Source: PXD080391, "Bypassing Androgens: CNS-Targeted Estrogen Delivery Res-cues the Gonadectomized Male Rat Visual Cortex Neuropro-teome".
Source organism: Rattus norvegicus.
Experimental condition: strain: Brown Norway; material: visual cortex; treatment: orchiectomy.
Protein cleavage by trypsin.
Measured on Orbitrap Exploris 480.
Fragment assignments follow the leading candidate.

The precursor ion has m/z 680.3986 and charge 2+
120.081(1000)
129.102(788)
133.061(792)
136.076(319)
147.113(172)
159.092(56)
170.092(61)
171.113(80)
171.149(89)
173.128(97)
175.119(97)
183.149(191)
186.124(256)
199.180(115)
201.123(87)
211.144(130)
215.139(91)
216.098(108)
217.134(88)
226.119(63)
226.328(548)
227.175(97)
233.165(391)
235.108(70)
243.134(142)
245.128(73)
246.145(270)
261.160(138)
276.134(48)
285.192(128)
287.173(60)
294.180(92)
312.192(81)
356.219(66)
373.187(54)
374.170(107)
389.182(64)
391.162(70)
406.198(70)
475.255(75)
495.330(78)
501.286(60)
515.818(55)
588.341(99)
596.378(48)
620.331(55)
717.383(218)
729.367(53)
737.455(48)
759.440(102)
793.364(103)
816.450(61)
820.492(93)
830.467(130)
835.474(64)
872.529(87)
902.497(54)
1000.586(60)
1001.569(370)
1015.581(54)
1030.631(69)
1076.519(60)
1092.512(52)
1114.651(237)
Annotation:
133.061 y(1)
136.076 immonium Y
186.124 b(2)
246.145 y(2)
285.192 b(3)
294.180 internal PIT-H2O
312.192 internal PIT
356.219 internal LEL
406.198 internal YLE
475.255 internal PITY
495.330 b(5)
501.286 b(9)^2
588.341 internal PITYL
596.378 b(6)
717.383 internal PITYLE
759.440 b(7)
872.529 b(8)
1001.569 b(9)
1114.651 b(10)
Possible identities:
1. GKVPITYLELLN: 99%
Modifications: none
Chemical formula: C64H106N14O18
Mass error: +1.2 ppm
Explained intensity: 36%
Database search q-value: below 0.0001
Precursor neutral mass: 1358.783 Da